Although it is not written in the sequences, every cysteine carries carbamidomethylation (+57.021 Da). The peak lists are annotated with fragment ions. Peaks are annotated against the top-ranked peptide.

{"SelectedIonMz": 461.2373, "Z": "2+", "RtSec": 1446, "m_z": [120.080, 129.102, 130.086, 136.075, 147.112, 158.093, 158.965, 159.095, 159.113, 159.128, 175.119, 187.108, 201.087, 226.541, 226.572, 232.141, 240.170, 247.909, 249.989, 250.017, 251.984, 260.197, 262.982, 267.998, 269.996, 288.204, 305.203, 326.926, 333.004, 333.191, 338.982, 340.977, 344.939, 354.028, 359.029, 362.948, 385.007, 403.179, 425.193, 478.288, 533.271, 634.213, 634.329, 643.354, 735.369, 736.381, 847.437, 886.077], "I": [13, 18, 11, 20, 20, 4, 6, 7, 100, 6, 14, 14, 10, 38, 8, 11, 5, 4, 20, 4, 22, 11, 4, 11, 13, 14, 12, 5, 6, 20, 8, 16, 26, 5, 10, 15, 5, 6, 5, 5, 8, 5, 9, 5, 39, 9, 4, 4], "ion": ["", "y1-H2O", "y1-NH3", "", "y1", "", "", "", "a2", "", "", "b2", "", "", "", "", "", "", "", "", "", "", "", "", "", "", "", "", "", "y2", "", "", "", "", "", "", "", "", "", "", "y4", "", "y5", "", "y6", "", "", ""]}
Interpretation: SVTTAEWK
Reliability: confident, 99%
Modifications: none | Elemental formula: C41H64N10O14 | Mass error: -0.3 ppm | Bonds covered: 5 of 7 | Source protein: Peptidase M1 leukotriene A4 hydrolase/aminopeptidase C-terminal domain-containing protein (FOMPIDRAFT_1163900, S8FMY8)

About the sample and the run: The sample under study is from Fomitopsis pinicola. The proteins were cleaved with trypsin. Acquisition was done on Orbitrap Exploris 480.